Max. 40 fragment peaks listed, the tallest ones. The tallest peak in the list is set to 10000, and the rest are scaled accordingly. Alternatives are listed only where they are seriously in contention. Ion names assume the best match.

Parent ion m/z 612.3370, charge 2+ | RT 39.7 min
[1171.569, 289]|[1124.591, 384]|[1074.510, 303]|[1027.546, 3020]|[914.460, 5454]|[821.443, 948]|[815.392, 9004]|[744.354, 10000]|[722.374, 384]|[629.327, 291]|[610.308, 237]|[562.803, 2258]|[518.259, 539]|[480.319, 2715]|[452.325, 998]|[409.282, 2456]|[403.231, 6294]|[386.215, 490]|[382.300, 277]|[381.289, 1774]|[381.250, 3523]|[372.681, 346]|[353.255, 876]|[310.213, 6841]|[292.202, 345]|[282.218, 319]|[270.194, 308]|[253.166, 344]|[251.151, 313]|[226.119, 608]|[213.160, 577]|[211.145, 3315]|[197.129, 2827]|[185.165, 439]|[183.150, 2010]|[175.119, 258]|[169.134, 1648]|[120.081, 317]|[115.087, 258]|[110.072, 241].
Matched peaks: a2 169.134 | internal PL-CO 183.150 | internal LV-CO 185.165 | b2 197.129 | internal PL 211.145 | internal LV 213.160 | internal LR 270.194 | a3 282.218 | b3-H2O 292.202 | b3 310.213 | y6^2 372.681 | internal PLVA 381.250 | a4 381.289 | y3 403.231 | b4 409.282 | a5 452.325 | b5 480.319 | y4 518.259 | y10^2 562.803 | y6 744.354 | y7 815.392 | b8 821.443 | y8 914.460 | y9 1027.546 | y10 1124.591
Peptide: VPLVAPEDLRD
Probability: 99%
Precursor mass error: +3.0 ppm
Cleavages seen: 7 of 10
Protein's organism: Homo sapiens
Observed mass: 1222.659 Da
Residues the ladder does not order: P6-E7, L9-D11

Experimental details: This sample is of Homo sapiens origin. Fragmentation = HCD.